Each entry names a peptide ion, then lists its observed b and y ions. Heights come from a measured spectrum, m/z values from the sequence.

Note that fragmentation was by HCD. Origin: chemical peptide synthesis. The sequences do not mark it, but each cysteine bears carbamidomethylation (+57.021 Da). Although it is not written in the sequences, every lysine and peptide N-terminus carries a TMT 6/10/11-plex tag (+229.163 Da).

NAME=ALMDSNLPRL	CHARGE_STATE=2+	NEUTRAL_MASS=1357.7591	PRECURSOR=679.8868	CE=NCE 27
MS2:
301.207/22 b1
385.256/17 y3
414.291/15 b2
498.340/3 y4
545.332/7 b3
614.339/25 b9++
660.359/98 b4
699.415/100 y6
747.391/2 b5
814.442/5 y7
861.434/14 b6
945.482/10 y8
974.518/20 b7
1058.566/8 y9

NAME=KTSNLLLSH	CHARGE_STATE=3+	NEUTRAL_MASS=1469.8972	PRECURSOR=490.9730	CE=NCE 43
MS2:
156.077/55 y1
243.109/11 y2
344.742/2 b2++
356.193/1 y3
388.258/12 b3++
445.279/100 b4++
501.821/40 b5++
558.363/10 b6++
587.428/2 b1
775.508/1 b3
889.551/10 b4
1002.635/3 b5

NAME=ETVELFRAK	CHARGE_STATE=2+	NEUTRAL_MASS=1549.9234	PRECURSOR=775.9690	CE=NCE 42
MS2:
359.213/80 b1
376.276/77 y1
447.313/70 y2
460.260/81 b2
552.816/11 b7++
559.329/42 b3
596.866/12 y8++
603.414/13 y3
688.371/100 b4
750.482/11 y4
801.456/49 b5
863.566/31 y5
948.524/17 b6
992.609/15 y6
1091.677/11 y7
1104.625/7 b7
1192.725/35 y8